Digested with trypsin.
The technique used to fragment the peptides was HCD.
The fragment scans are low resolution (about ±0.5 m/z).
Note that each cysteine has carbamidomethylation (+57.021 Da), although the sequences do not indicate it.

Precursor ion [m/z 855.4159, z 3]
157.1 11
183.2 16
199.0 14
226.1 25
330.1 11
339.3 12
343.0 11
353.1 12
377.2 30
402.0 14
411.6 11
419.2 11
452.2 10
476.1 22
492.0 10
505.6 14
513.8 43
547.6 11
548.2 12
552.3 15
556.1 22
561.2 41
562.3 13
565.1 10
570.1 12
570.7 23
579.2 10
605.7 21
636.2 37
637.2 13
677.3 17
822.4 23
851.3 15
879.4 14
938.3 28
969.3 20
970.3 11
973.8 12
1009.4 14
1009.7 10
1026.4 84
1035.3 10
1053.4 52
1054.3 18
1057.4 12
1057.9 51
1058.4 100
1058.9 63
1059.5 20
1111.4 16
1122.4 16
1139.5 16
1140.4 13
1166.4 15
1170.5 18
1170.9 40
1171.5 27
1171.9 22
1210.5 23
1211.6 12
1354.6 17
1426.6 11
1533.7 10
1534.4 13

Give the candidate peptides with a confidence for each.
{"KALHENEFGIASTLDSSQCVTEK": "99%"}

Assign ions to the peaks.
b3 2+ = 157.1 | b4 2+ = 226.1 | y3 = 377.2 | b7 2+ = 411.6 | y4 = 476.1 | b9 2+ = 513.8 | b5-H2O = 561.2 | b5-H2O isotope = 562.3 | b10 2+ = 570.7 | b5 = 579.2 | b11 2+ = 605.7 | y5 = 636.2 | y5 isotope = 637.2 | b7 = 822.4 | y7 = 851.3 | y8 = 938.3 | b8 = 969.3 | b8 isotope = 970.3 | b9-NH3 = 1009.4 | b9 = 1026.4 | y9-H2O = 1035.3 | y9 = 1053.4 | y9 isotope = 1054.3 | y19 2+ = 1058.4 | b10-NH3 = 1122.4 | b10 = 1139.5 | b10 isotope = 1140.4 | y10 = 1166.4 | b11 = 1210.5 | b11 isotope = 1211.6 | y12 = 1354.6

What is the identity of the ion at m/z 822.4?
The identity of the m/z 822.4 peak is b7: the first 7 residues (KALHENE), charge 1+.

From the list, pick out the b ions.
b3, b4, b5, b7, b8, b9, b10 and b11.